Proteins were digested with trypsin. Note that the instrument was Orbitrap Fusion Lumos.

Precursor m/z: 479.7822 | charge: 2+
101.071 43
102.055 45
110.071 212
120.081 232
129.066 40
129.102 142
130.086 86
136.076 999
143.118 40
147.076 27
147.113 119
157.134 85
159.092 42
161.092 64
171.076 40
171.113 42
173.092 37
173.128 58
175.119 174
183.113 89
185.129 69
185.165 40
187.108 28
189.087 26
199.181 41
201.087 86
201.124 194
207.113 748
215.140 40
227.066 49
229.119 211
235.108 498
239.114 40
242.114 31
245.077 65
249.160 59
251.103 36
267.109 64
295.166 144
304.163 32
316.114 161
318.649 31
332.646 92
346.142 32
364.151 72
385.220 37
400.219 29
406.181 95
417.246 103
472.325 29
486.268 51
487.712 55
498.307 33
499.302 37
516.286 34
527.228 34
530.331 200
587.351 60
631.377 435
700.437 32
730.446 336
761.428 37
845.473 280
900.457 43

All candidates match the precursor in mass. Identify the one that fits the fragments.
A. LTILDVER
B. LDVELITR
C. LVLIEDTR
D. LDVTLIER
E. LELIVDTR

Option D. Totals of matched b and y ions: 4 for A, 5 for B, 2 for C, 8 for D and 2 for E.

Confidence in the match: high, 99%
Assigned peaks:
mz,ion
102.055,E immonium
175.119,y1
201.124,a2
229.119,b2
304.163,y2
400.219,y3-NH3
417.246,y3
530.331,y4
631.377,y5
730.446,y6
845.473,y7